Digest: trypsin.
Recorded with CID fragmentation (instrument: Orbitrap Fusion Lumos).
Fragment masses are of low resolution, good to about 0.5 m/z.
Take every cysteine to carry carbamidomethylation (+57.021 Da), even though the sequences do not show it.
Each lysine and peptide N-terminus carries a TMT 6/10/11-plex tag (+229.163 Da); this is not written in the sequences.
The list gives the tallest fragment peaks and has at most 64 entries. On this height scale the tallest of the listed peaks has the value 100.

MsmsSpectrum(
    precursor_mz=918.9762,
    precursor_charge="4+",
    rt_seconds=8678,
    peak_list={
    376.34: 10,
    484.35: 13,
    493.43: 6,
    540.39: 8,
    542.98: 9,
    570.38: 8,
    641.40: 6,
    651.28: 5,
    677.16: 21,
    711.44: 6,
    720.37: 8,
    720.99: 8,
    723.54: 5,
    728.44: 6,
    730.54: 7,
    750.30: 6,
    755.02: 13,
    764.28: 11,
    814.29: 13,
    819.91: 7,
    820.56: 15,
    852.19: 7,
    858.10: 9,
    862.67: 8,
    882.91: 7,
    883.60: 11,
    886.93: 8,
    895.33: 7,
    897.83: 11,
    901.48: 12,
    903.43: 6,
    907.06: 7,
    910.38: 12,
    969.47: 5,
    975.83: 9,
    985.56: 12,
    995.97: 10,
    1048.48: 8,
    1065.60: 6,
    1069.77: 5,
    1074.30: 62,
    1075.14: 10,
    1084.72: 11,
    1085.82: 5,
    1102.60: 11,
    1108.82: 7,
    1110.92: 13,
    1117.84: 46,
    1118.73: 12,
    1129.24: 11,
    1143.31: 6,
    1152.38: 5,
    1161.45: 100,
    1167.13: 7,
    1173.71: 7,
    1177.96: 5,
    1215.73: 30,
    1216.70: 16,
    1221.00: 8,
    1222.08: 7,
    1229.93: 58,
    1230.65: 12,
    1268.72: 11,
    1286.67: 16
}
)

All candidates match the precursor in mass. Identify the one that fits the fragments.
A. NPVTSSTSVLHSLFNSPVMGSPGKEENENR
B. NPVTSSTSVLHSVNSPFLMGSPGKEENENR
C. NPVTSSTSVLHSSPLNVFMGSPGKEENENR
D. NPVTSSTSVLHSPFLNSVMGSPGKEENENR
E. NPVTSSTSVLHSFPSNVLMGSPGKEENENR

Choice C, NPVTSSTSVLHSSPLNVFMGSPGKEENENR. b and y ions that find a matching peak: 21 for A, 19 for B, 24 for C, 20 for D and 21 for E.

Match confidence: almost certain
What each peak is: 1161.45 [y19++], 1074.30 [y17++], 1229.93 [y20++], 1117.84 [y18++], 1215.73 [b10], 677.16 [b11++], 1216.70 [b10 isotope], 1110.92 [y29+++], 985.56 [b8-H2O], 1129.24 [b28+++], 1084.72 [b9-H2O], 764.28 [b13++], 1102.60 [b9], 858.10 [y21+++], 975.83 [b17++], 862.67 [y13++], 720.37 [b12++], 540.39 [b3], 1143.31 [b20++], 728.44 [b5], 641.40 [b4], 1085.82 [b9-H2O isotope], 723.54 [y11++]